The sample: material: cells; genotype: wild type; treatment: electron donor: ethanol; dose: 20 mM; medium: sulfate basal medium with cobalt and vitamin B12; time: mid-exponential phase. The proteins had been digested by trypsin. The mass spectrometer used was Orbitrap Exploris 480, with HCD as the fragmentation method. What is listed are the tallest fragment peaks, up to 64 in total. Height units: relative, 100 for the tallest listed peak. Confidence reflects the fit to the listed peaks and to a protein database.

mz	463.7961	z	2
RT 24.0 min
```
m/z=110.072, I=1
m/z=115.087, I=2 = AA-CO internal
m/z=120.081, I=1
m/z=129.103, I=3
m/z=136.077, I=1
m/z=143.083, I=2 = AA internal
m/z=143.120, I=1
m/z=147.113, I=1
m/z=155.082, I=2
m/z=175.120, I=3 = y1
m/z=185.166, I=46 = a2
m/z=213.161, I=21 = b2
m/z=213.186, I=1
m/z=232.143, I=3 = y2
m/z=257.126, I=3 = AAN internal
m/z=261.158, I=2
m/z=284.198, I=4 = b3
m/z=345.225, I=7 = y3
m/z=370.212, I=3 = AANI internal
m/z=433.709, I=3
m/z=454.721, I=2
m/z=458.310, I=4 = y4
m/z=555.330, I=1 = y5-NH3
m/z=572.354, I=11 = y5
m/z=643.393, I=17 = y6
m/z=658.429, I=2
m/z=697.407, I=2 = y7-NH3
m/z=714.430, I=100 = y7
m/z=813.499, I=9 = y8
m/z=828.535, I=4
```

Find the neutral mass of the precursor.
Take the m/z, subtract 1.00728, multiply what remains by 2, and you get 925.578 Da.

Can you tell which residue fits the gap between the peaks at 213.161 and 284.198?
Measured gap 71.037 versus residue mass 71.037: a match to alanine (A).

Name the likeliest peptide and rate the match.
LVAANILGR (very high, 99%)

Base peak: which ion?
What appears at m/z 714.430 is y7, namely the last 7 residues (AANILGR), charge 1+.